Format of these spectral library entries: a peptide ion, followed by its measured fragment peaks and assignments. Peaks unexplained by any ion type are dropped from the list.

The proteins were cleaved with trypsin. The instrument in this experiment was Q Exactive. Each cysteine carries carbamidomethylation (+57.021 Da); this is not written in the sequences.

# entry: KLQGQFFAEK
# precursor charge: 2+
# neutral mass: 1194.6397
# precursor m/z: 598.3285
101.071 71 (imm. Q), 102.055 167 (imm. E), 120.081 720 (imm. F), 129.103 999 (y1-H2O), 130.086 170 (y1-NH3), 147.113 321 (y1),
258.145 185 (y2-H2O), 276.156 82 (y2), 347.193 93 (y3), 352.234 93 (b3-H2O), 555.327 66 (b5), 826.410 147 (y7),
937.433 88 (y8-NH3), 954.460 101 (y8)
Chance of being right: 99%

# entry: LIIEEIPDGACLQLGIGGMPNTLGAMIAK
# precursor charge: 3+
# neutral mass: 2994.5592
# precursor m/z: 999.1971
104.054 119 (imm. M), 133.044 158 (imm. C(cam)), 147.113 100 (y1), 199.181 490 (a2), 212.104 172 (PN internal), 215.139 103 (TL internal),
218.151 192 (y2), 227.176 533 (b2), 242.151 142 (LQ internal), 243.134 344 (IE internal), 259.093 144 (EE internal), 270.108 112 (PDG internal),
295.142 182 (PNT-H2O internal), 313.151 273 (PNT internal), 331.234 106 (y3), 340.261 165 (b3), 341.148 155 (PDGA internal), 356.220 151 (IIE internal),
372.178 664 (IEE internal), 402.182 129 (CLQ internal), 462.274 142 (y4), 469.305 165 (b4), 485.262 533 (IIEE internal), 501.179 243 (PDGAC internal),
554.296 124 (PNTLGA internal), 570.349 114 (a5), 590.336 364 (y6), 598.346 557 (b5), 614.263 163 (PDGACL internal), 711.431 219 (b6),
1015.567 999 (y10), 1203.618 193 (y12), 1260.647 468 (y13), 1430.741 134 (y15)
Chance of being right: 99%

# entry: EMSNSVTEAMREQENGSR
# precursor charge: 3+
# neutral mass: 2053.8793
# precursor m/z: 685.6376
102.056 57 (a1), 104.053 71 (imm. M), 158.093 84 (y1-NH3), 175.119 198 (y1), 202.082 139 (SN internal), 231.098 66 (TE internal),
233.096 221 (a2), 243.080 68 (b2-H2O), 271.104 71 (SNS-H2O internal), 289.115 58 (SNS internal), 330.110 52 (b3-H2O), 433.216 79 (y4),
488.234 61 (y8^2), 690.317 67 (y6), 819.361 62 (y7), 889.396 122 (y16-NH3^2), 1160.504 72 (y10-NH3), 1177.540 463 (y10),
1306.581 157 (y11), 1407.630 999 (y12), 1506.700 376 (y13), 1593.733 434 (y14), 1690.741 142 (y15-NH3), 1707.769 259 (y15),
1794.807 782 (y16)
Chance of being right: 99%